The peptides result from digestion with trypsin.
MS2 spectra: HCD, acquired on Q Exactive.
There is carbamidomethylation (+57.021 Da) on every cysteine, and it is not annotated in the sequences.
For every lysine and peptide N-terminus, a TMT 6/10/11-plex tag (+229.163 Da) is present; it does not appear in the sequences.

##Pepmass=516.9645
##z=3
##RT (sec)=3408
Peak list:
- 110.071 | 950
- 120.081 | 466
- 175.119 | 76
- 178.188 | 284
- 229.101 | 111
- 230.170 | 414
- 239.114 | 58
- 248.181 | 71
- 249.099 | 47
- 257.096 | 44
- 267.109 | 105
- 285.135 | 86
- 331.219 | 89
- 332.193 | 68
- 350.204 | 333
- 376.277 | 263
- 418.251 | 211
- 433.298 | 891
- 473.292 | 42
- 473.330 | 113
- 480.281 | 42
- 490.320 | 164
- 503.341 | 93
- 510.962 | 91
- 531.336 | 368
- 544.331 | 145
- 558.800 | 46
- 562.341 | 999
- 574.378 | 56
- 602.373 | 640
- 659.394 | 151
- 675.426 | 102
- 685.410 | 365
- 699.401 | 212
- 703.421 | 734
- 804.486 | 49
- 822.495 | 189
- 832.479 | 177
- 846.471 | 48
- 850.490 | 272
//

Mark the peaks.
  376.28 y1+ +K
  433.30 y2+ +G
  562.34 y3+ +E
  699.40 y4+ +H
  350.20 y4++
  846.47 y5+ +F
  331.22 b1+ +T
  418.25 b2+ +S
  531.34 b3+ +L
  602.37 b4+ +A
  703.42 b5+ +T
  850.49 b6+ +F
  558.80 b8++ +HE
  544.33 y3-H2O+
  685.41 b5-H2O+
  832.48 b6-H2O+
  503.34 a3+
  574.38 a4+
  675.43 a5+
  822.50 a6+
  510.96 precursor-H2O+++
  239.11 internal-HE-CO
  249.10 internal-HE-H2O
  267.11 internal-HE
  285.14 internal-FH
  110.07 immonium H
  120.08 immonium F
  230.17 cleaved tag

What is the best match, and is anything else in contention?
TSLATFHEGK
Chance of being right: 0.99
Next best: -

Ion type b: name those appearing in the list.
b1, b2, b3, b4, b5, b6 and b8.